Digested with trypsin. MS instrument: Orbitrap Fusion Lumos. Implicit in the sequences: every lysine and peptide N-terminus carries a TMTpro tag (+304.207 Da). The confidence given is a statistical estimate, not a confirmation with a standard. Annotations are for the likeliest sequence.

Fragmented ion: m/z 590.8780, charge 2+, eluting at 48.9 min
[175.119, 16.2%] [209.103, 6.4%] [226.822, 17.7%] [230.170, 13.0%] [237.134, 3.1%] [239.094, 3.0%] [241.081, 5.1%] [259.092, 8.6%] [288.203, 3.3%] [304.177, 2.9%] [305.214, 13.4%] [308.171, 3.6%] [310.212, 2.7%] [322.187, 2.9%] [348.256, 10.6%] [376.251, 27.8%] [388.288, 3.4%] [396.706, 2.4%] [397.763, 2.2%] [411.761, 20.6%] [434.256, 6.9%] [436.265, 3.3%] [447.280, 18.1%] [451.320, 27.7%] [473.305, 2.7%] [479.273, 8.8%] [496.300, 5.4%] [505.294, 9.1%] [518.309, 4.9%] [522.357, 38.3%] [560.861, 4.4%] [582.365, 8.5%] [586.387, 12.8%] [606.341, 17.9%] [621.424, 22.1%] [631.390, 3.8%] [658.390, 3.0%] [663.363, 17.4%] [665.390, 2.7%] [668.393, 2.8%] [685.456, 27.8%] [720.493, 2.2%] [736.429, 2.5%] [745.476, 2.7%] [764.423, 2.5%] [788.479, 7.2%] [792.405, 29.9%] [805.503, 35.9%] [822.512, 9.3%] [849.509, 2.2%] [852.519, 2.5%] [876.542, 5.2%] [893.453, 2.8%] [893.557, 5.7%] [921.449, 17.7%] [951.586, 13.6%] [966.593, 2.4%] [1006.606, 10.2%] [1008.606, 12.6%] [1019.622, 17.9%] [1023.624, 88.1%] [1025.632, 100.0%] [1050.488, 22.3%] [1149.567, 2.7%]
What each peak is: 175.119 y(1) | 288.203 y(2) | 305.214 cleaved tag | 308.171 internal VHA | 310.212 internal PIV | 322.187 internal HAL | 348.256 a(1) | 376.251 b(1) | 411.761 b(5)(2+) | 447.280 b(6)(2+) | 473.305 b(2) | 479.273 y(4)-NH3 | 496.300 y(4) | 518.309 internal PIVHA | 582.365 precursor-NH3(2+) | 586.387 b(3) | 631.390 internal PIVHAL | 685.456 b(4) | 788.479 y(7)-NH3 | 805.503 y(7) | 822.512 b(5) | 893.557 b(6)
Interpretation: APIVHALR (prob. 0.99)
Modified residues: only the fixed ones | Error: +0.2 ppm | Intensity explained: 31%